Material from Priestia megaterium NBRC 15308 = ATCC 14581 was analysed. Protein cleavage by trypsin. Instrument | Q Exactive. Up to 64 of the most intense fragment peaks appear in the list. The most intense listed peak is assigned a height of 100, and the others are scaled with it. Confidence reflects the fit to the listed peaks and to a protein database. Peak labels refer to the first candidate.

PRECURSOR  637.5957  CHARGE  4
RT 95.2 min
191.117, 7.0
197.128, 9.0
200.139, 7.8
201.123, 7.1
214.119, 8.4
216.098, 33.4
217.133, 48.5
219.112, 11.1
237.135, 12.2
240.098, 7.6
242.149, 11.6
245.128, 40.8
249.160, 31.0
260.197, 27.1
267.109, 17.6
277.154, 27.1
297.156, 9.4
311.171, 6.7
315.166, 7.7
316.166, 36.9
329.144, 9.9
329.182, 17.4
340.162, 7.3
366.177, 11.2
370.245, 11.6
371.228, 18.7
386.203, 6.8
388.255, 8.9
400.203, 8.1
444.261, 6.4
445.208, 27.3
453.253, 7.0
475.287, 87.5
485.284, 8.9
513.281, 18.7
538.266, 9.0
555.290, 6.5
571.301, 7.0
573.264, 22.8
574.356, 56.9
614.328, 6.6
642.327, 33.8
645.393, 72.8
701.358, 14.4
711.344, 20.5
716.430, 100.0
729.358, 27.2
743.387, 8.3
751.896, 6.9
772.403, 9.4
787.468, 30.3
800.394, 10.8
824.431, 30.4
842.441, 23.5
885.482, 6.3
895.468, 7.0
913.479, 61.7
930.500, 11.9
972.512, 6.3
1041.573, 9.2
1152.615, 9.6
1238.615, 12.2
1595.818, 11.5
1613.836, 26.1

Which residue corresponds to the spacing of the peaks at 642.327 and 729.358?
A residue mass of 87.032, that of serine (S), matches the observed gap of 87.031.

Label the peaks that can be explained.
| m/z | ion |
|---|---|
| 191.117 | int. FA-CO |
| 200.139 | int. AK |
| 201.123 | int. SI |
| 214.119 | int. AAA |
| 216.098 | int. SQ |
| 217.133 | int. PF-CO |
| 219.112 | int. FA |
| 237.135 | int. VH |
| 242.149 | int. QL |
| 245.128 | int. PF |
| 249.160 | a2 |
| 260.197 | y2 |
| 267.109 | int. HE |
| 277.154 | b2 |
| 297.156 | int. VSQ-H2O |
| 311.171 | int. SQL-H2O |
| 315.166 | int. VSQ |
| 316.166 | int. PFA |
| 329.144 | int. AEQ |
| 329.182 | int. SQL |
| 366.177 | int. VHE |
| 370.245 | y3-H2O |
| 371.228 | y3-NH3 |
| 386.203 | int. AVSQ |
| 388.255 | y3 |
| 444.261 | int. AKPF |
| 445.208 | int. PFAE |
| 475.287 | y4 |
| 485.284 | a4 |
| 513.281 | b4 |
| 573.264 | int. PFAEQ |
| 574.356 | y5 |
| 614.328 | a5 |
| 642.327 | b5 |
| 645.393 | y6 |
| 701.358 | a6 |
| 711.344 | b6-H2O |
| 716.430 | y7 |
| 729.358 | b6 |
| 743.387 | b13++ |
| 787.468 | y8 |
| 824.431 | b7-H2O |
| 842.441 | b7 |
| 885.482 | a8 |
| 895.468 | b8-H2O |
| 913.479 | b8 |
| 1041.573 | b9 |
| 1595.818 | b14-H2O |
| 1613.836 | b14 |

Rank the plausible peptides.
IYVHESIAKPFAEQFAAAVSQLK (99%)

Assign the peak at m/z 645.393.
You are looking at y6 at m/z 645.393, which corresponds to the last 6 residues (AVSQLK), charge 1+.

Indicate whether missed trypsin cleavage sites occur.
Zero missed sites.

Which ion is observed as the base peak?
You are looking at y7 at m/z 716.430, which corresponds to the last 7 residues (AAVSQLK), charge 1+.